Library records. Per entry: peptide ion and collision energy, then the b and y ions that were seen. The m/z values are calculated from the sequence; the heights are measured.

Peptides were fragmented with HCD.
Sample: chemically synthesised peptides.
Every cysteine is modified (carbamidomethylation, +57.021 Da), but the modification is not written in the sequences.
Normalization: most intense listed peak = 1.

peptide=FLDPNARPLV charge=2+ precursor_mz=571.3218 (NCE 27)
118.086/0.01 (y1), 261.160/0.29 (b2), 328.223/0.04 (y3), 376.187/0.35 (b3), 383.732/0.37 (y7++)
441.246/0.18 (y8++), 484.324/0.04 (y4), 512.782/0.02 (b9++), 555.361/0.04 (y5), 669.404/0.07 (y6)
766.457/1.00 (y7), 814.421/0.04 (b7), 881.484/0.69 (y8), 994.568/0.05 (y9)

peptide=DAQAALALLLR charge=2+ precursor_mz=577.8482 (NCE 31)
187.071/0.35 (b2), 288.203/0.23 (y2), 315.130/0.57 (b3), 386.167/0.41 (b4), 401.287/0.24 (y3)
457.204/0.30 (b5), 484.816/0.03 (y9++), 514.371/0.37 (y4), 570.288/0.10 (b6), 585.408/0.88 (y5)
641.325/0.08 (b7), 698.492/0.77 (y6), 754.409/0.03 (b8), 769.529/0.90 (y7), 840.567/1.00 (y8)
968.625/0.09 (y9)

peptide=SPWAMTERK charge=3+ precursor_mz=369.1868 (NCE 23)
152.111/0.06 (y2++), 185.092/0.21 (b2), 267.156/0.04 (y4++), 303.214/0.04 (y2), 332.676/0.06 (y5++)
368.195/0.30 (y6++), 371.171/0.04 (b3), 432.257/0.06 (y3), 442.208/0.06 (b4), 461.234/1.00 (y7++)
509.761/0.66 (y8++), 533.304/0.23 (y4), 664.345/0.26 (y5), 735.382/0.23 (y6), 921.461/0.02 (y7)

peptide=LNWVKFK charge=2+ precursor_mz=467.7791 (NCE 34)
147.113/0.45 (y1), 228.134/0.54 (b2), 294.181/0.61 (y2), 354.216/0.11 (y5++), 411.237/0.17 (y6++)
414.214/0.11 (b3), 422.276/0.72 (y3), 521.345/0.70 (y4), 707.424/1.00 (y5), 788.445/0.05 (b6)
821.467/0.66 (y6)

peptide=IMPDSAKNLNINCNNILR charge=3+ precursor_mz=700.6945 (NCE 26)
175.119/0.03 (y1), 245.132/0.12 (b2), 288.203/0.03 (y2), 452.227/0.03 (y7++), 629.373/0.04 (y5)
743.401/0.03 (y12++), 778.920/0.03 (y13++), 789.404/0.06 (y6), 822.436/0.09 (y14++), 879.949/0.08 (y15++)
903.447/0.15 (y7), 928.476/1.00 (y16++), 1016.531/0.03 (y8), 1130.573/0.03 (y9), 1357.700/0.01 (y11)